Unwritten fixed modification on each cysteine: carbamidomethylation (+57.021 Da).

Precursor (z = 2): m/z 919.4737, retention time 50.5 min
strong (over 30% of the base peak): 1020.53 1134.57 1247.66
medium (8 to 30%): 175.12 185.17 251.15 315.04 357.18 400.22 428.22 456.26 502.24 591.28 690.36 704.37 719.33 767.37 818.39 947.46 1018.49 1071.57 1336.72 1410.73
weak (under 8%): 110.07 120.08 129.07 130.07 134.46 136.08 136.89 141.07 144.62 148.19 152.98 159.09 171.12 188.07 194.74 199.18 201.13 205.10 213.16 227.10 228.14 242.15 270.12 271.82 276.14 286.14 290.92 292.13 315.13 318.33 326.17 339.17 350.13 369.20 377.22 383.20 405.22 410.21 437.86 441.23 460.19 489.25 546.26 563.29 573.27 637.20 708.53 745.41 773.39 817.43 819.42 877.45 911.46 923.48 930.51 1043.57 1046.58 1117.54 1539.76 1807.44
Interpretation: ADLGAYLNPRPPAPEAW - almost certain, 99%
Mods: none | Formula: C85H124N22O24 | Theoretical neutral mass: 1836.9159 Da | Explained intensity: 67% | Backbone bonds with an ion: 11 of 16 | Protein match: Sialidase-2 (NEU2, Q9Y3R4) | Position in protein: 305-321 | Protein's organism: Homo sapiens
Labelled peaks: 129.07 GA internal, 136.08 immonium Y, 159.09 immonium W, 171.12 LG internal, 205.10 y1, 227.10 PE internal, 228.14 LN internal, 242.15 LGA internal, 276.14 y2, 286.14 DLG internal, 292.13 GAY internal, 339.17 b4-18, 357.18 b4, 400.22 a5, 405.22 LGAY internal, 410.21 b5-18, 428.22 b5, 502.24 y4, 563.29 a6, 573.27 y5, 591.28 b6, 704.37 b7, 767.37 y7, 773.39 b15-17^2, 817.43 b16^2, 818.39 b8, 923.48 y8, 1020.53 y9, 1043.57 a10, 1071.57 b10, 1117.54 y10-17, 1134.57 y10, 1247.66 y11, 1336.72 b13, 1410.73 y12

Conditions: Species sampled: Homo sapiens. These are HCD spectra.